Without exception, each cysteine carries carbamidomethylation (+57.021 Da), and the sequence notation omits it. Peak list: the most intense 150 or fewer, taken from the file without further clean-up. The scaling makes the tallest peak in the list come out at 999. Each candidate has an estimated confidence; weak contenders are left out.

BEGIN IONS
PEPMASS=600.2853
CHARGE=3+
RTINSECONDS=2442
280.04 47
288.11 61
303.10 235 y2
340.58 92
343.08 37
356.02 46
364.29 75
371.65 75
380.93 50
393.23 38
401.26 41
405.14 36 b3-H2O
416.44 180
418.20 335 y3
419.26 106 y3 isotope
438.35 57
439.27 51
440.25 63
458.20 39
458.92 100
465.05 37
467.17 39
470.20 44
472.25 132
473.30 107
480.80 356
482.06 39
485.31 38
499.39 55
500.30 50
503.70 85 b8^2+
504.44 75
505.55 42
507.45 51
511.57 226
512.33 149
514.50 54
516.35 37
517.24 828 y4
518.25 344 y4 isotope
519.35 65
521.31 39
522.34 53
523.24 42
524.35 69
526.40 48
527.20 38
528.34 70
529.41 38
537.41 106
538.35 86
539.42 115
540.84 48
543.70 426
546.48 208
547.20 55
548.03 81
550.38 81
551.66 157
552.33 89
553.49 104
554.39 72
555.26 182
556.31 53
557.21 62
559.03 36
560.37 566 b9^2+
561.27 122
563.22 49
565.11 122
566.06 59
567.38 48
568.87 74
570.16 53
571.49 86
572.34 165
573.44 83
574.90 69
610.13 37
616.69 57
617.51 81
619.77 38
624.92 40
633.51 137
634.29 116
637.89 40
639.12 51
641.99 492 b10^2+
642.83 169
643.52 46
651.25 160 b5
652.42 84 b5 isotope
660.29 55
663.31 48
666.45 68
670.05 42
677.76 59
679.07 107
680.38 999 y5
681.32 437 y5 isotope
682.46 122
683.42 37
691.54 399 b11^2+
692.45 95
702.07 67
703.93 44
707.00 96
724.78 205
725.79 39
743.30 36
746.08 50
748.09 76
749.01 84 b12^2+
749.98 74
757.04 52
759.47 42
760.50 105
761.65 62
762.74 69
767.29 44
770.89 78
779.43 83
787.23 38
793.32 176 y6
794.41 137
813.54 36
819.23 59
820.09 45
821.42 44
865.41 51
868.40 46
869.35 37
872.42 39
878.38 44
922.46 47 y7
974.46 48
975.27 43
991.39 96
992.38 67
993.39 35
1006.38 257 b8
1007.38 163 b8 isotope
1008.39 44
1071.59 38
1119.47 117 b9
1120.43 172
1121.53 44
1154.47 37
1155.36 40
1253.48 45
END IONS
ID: KFM(+15.99)NNPT(+27.99)EIYVDQR
Conf.: moderate

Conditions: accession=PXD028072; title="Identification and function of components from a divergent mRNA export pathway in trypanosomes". Material from Trypanosoma cruzi Dm28c was analysed. Sample conditions: strain: Dm28c; treatment: pull-down bait TcSub2. The proteins underwent trypsin digestion. Instrument for these spectra: LTQ Orbitrap XL ETD. Fragment tolerance: 0.5 m/z.